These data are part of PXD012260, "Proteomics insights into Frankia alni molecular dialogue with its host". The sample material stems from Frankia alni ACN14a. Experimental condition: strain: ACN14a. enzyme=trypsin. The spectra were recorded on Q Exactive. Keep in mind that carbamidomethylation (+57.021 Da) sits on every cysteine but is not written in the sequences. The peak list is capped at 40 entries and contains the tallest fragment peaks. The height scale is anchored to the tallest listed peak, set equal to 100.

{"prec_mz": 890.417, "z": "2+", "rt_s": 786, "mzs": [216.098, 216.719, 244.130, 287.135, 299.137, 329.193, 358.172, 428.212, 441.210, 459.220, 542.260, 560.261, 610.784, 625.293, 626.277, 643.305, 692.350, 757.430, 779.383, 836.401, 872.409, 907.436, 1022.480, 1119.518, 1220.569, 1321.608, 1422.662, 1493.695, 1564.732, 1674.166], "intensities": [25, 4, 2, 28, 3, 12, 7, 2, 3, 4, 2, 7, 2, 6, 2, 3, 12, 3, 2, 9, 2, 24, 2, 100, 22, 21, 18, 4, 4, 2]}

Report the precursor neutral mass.
The m/z less the proton mass (1.00728), all multiplied by 2, is 1778.819 Da.

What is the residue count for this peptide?
It contains 18 residues.

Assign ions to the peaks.
1119.518 -> y11 | 287.135 -> b3 | 216.098 -> b2 | 907.436 -> y9 | 1220.569 -> y12 | 1321.608 -> y13 | 1422.662 -> y14 | 329.193 -> y3 | 692.350 -> y6 | 836.401 -> y8 | 358.172 -> b4 | 560.261 -> b6 | 459.220 -> b5 | 1564.732 -> y16 | 1493.695 -> y15 | 441.210 -> b5-H2O | 643.305 -> b7-H2O | 542.260 -> b6-H2O | 244.130 -> int(AAT) | 779.383 -> y7 | 610.784 -> y12 2+

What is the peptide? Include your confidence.
SQAATTTPDAGSPHEGPR - firm

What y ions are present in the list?
y3, y6, y7, y8, y9, y11, y12, y13, y14, y15 and y16.

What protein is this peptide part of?
tRNA(Ile)-lysidine synthase (hpt, Q0RBH6), residues 427 to 444.